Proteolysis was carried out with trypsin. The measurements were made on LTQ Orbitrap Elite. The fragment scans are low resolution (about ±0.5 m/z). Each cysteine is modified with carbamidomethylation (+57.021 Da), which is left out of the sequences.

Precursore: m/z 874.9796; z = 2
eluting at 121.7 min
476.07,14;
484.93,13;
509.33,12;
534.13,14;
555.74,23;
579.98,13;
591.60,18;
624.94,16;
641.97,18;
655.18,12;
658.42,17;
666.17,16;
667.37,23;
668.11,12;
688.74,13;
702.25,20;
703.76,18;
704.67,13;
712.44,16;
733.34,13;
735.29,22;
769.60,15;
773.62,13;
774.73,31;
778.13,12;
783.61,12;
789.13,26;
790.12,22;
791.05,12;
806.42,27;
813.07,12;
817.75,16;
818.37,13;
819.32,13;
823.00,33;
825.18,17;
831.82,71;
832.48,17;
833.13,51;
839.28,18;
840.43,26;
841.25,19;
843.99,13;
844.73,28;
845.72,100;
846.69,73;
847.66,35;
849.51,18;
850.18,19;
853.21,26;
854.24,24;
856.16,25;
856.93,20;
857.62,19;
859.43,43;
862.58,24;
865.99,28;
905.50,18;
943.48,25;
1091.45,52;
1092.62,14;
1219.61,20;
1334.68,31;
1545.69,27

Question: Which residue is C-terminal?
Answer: K, that is, lysine.

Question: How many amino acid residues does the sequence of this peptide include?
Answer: 16 residues in total.

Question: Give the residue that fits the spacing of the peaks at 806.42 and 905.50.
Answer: They sit 99.08 apart, and that matches valine (V) (residue mass 99.07).

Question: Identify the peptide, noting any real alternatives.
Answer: LSLTDKGEVFNELVGK (very high)

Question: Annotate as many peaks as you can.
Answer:
- y10+, 1091.45
- y14++, 774.73
- y12+, 1334.68
- prec-H2O++, 865.99
- y7+, 806.42
- b14+, 1545.69
- b9+, 943.48
- y11+, 1219.61
- y8+, 905.50
- b6+, 658.42
- y10+ isotope, 1092.62
- y15++, 818.37
- y12++, 668.11

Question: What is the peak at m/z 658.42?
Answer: That's b6+ at m/z 658.42, in other words the first 6 residues (LSLTDK), charge 1+.

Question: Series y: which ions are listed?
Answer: y7, y8, y10, y11, y12, y14 and y15.